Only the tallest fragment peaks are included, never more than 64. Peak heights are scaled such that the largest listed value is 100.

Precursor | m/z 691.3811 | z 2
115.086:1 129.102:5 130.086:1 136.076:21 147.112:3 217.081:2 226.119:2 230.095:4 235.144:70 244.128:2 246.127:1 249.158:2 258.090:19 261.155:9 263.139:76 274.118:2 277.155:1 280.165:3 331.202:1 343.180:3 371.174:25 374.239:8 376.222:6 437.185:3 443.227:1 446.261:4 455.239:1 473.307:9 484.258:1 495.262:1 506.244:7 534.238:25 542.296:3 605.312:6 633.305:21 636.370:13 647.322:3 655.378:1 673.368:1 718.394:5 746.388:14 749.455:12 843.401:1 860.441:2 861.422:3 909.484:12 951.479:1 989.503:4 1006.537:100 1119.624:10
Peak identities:
| m/z | ion |
|---|---|
| 129.102 | y1-H2O+ |
| 130.086 | y1-NH3+ |
| 136.076 | immonium Y |
| 147.112 | y1+ |
| 230.095 | internal PC[Carbamidomethyl]-CO |
| 235.144 | a2+ |
| 244.128 | y2-NH3+ |
| 249.158 | internal YI-CO |
| 258.090 | internal PC[Carbamidomethyl] |
| 261.155 | y2+ |
| 263.139 | b2+ |
| 277.155 | internal YI |
| 371.174 | internal IPC[Carbamidomethyl] |
| 374.239 | y3+ |
| 376.222 | b3+ |
| 437.185 | internal C[Carbamidomethyl]IY |
| 473.307 | y4+ |
| 484.258 | internal IPC[Carbamidomethyl]I |
| 495.262 | y8-NH3++ |
| 534.238 | internal YIPC[Carbamidomethyl] |
| 605.312 | a5+ |
| 633.305 | b5+ |
| 636.370 | y5+ |
| 718.394 | a6+ |
| 746.388 | b6+ |
| 749.455 | y6+ |
| 909.484 | y7+ |
| 989.503 | y8-NH3+ |
| 1006.537 | y8+ |
| 1119.624 | y9+ |
Top hit: VYIPC[Carbamidomethyl]IYVLNK (near certain)
Mods: carbamidomethylation on C5; Calculated mass: 1380.7475 Da; Error: +0.1 ppm; Matched intensity: 92%; Bond coverage: 9 of 10; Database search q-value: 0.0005; Residues whose order the peaks leave open: V1-Y2

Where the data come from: Experimental condition: material: cells. The protease here was trypsin. The measurements were made on Orbitrap Fusion Lumos.